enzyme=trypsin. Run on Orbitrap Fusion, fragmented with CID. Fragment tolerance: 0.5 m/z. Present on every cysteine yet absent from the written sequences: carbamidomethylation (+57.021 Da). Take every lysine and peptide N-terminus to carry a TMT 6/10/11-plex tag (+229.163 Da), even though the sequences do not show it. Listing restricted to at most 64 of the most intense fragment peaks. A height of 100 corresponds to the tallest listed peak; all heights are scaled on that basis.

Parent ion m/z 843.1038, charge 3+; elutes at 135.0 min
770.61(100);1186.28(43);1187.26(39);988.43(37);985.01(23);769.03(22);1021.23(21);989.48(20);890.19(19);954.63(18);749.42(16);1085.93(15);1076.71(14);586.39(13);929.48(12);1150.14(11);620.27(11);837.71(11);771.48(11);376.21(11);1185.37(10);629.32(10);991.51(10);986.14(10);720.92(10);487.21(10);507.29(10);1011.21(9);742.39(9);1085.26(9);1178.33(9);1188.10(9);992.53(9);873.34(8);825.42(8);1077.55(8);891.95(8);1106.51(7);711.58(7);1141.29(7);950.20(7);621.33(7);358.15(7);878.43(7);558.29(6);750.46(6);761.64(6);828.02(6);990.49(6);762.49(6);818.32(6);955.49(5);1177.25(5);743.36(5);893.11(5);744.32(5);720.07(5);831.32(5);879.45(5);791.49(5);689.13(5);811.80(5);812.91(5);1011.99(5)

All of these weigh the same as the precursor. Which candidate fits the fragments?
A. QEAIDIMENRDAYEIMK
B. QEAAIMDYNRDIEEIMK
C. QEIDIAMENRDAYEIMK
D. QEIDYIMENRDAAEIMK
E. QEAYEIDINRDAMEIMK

B, sequence QEAAIMDYNRDIEEIMK. Matched fragment ions of the b and y series: 14 for A, 29 for B, 13 for C, 18 for D and 15 for E.

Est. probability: 99%
Fragment ions:
ion	m/z
b1+	358.15
y1+	376.21
b2+	487.21
y2+	507.29
b3+	558.29
y3+	620.27
b4+	629.32
b5+	742.39
b5+ isotope	743.36
y4+	749.42
y4+ isotope	750.46
b11++	769.03
y10++	770.61
b12++	825.42
y11++	828.02
b6+	873.34
y5+	878.43
b13++	890.19
b14++	954.63
b7+	988.43
b7+ isotope	989.48
y6+	991.51
b15++	1011.21
y15++	1021.23
b16++ or y16-H2O++	1076.71
y16++	1085.93
y7+	1106.51